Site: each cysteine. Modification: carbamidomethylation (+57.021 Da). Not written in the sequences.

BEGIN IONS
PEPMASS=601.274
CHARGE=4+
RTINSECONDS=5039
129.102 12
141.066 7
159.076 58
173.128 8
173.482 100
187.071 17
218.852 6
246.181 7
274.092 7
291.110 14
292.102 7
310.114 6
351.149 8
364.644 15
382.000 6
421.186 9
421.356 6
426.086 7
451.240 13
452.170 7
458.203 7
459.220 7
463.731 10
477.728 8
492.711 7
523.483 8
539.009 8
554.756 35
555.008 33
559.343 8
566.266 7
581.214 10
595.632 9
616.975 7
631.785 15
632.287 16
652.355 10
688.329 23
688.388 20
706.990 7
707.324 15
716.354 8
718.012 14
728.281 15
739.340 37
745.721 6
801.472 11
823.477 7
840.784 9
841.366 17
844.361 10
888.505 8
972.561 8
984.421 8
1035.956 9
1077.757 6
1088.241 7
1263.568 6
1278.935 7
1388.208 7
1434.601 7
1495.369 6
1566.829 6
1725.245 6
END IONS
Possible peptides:
  DAPGCHEFLLMDDGKWM(+15.99)HVK, probability 0.90
Modifications: oxidation on M17
Calculated monoisotopic mass: 2401.0653 Da
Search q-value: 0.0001
Order taken from the database: D1-A2, G4-L9, G14-K15, W16-H18, V19-K20
What each peak is:
129.102,y1-H2O
159.076,a2
187.071,b2
246.181,y2
451.240,y7++
452.170,int(PGCH)
459.220,y11+++
554.756,y18++++
555.008,y18++++ iso1
566.266,y9++
581.214,int(PGCHE)
631.785,y10++
632.287,y10++ iso1
652.355,y5-CH4SO
688.329,y11++
706.990,y17+++
707.324,y17+++ iso1
716.354,y5
728.281,int(PGCHEF)
739.340,y18+++
Likely co-fragmented peptide: M(+15.99)SHISTGGGASLELLEGK, charge 3, m/z 601.64; its peaks: y5 559.343, y6 688.388, y7 801.472, b9 844.361, y8 888.505

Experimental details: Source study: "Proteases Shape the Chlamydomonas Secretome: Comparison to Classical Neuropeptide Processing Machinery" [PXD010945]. The specimen is from Chlamydomonas reinhardtii. Recorded for this sample: material: soluble secretome of mating gametes; extract: SDS-PAGE gel slice, tryptic digest. For digestion, trypsin was used. Spectra were acquired by HCD fragmentation; the instrument was Orbitrap Fusion.